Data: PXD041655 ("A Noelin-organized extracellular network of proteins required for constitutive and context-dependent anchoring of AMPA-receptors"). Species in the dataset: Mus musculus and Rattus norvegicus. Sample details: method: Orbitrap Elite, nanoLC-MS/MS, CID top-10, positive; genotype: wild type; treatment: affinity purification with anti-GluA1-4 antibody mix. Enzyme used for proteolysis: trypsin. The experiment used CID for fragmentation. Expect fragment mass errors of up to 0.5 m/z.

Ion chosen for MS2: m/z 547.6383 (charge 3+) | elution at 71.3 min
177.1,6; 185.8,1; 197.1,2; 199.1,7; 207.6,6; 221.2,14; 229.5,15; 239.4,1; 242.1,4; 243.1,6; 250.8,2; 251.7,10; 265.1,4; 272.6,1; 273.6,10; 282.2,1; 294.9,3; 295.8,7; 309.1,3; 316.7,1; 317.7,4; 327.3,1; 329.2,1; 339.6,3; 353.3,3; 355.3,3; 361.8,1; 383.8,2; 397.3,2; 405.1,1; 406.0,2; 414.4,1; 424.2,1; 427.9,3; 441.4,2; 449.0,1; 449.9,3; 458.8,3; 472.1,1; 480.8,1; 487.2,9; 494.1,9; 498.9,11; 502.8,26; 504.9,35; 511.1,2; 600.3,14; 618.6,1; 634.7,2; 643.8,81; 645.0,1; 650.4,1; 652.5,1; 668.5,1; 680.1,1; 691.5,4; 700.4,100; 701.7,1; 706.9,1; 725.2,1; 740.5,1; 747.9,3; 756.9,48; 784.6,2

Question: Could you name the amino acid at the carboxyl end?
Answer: It is lysine (K).

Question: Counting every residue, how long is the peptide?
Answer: Residues: 14.

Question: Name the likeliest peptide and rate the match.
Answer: GAILSLLGYYKWEK
Match probability: 0.99
Alternative assignments: none close

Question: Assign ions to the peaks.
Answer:
* 242.1 = b3
* 295.8 = y4++
* 355.3 = b4
* 458.8 = y6++
* 487.2 = y7++
* 504.9 = y12+++
* 600.3 = y9++
* 643.8 = y10++
* 700.4 = y11++
* 756.9 = y12++

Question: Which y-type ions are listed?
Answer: y4, y6, y7, y9, y10, y11 and y12.

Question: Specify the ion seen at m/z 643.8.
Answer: At m/z 643.8 the ion is y10++, which denotes the last 10 residues (SLLGYYKWEK), charge 2+.

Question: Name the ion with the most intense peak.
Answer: m/z 700.4 = y11++; the last 11 residues (LSLLGYYKWEK), charge 2+.

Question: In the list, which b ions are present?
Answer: b3 and b4.